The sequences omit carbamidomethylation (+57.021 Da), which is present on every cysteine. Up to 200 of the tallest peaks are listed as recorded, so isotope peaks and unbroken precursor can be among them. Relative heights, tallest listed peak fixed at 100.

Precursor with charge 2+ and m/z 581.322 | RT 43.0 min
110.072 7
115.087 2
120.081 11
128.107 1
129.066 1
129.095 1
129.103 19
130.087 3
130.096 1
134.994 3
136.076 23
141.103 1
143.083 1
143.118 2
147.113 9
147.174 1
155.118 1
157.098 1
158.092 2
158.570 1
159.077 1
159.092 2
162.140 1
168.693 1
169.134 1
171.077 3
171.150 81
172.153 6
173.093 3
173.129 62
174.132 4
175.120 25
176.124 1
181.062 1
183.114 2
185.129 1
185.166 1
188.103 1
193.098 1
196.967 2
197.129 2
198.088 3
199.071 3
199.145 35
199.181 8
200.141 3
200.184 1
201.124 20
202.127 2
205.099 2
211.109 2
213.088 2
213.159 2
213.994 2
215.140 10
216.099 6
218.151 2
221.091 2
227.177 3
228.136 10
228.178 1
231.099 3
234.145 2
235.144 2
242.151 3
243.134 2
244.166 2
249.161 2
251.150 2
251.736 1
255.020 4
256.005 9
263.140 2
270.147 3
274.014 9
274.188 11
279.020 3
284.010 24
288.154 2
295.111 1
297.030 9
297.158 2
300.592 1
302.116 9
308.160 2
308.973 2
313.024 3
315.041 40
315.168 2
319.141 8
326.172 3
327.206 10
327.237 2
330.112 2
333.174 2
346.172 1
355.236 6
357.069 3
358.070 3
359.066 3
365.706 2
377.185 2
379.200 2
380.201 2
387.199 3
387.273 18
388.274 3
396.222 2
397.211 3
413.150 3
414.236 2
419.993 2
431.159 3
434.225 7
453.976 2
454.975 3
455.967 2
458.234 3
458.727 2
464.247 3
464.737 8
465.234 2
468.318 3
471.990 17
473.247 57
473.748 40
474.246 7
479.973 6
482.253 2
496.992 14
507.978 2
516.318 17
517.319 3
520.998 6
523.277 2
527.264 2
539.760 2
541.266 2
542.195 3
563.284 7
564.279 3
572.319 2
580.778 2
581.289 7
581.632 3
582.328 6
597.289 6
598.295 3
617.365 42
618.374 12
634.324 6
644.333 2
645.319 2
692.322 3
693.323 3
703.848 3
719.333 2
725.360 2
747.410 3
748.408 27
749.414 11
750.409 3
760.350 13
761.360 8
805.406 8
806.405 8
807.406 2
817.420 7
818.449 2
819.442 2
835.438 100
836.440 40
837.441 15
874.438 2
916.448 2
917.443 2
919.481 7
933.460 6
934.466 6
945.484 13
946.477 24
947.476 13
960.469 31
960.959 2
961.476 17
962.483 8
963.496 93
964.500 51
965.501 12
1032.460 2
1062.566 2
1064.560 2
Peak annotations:
y1 +R	175.12
y2 +V	274.19
y3 +L	387.27
y4 +Q(deam)	516.32
y5 +T	617.37
y6 +M	748.41
y7 +S	835.44
y8 +Q	963.50
y8²⁺	482.25
y9 +V	1062.57
b2 +VV	199.15
b3 +Q	327.21
b4 +S	414.24
y1-NH3	158.09
y7-H2O	817.42
y8-H2O	945.48
y8-NH3	946.48
y8-H2O²⁺	473.25
y9-NH3²⁺	523.28
b4-H2O	396.22
b4-NH3	397.21
b5-H2O	527.26
a2	171.15
parent-H2O²⁺	572.32
LV-CO internal	185.17
QS-CO internal	188.10
QS-H2O internal	198.09
VQ-CO internal	200.14
TQ(deam)-H2O internal	213.09
LV internal	213.16
Q(deam)L-CO internal	215.14
QS internal	216.10
VQ internal	228.14
TQ(deam) internal	231.10
Q(deam)L internal	243.13
VQS-H2O internal	297.16
VQS internal	315.17
a2 M+1	172.15
y1 M+1	176.12
y3 M+1	388.27
y8-H2O²⁺ M+1	473.75
y8-H2O²⁺ M+2	474.25
y4 M+1	517.32
y5 M+1	618.37
y6 M+1	749.41
y7 M+1	836.44
y7 M+2	837.44
y8-NH3 M+1	947.48
y8 M+1	964.50
y8 M+2	965.50
Plausible peptides:
#1 VVQSMTQ(deam)LVR - confident, 99%
Formula: C49H88N14O16S
Explained intensity: 55%
Bonds covered: 9 of 9
From protein: (E3-independent) E2 ubiquitin-conjugating enzyme (UBE2O, Q9C0C9)

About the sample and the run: Organism: Homo sapiens. For digestion, trypsin was used. Fragmentation used: HCD.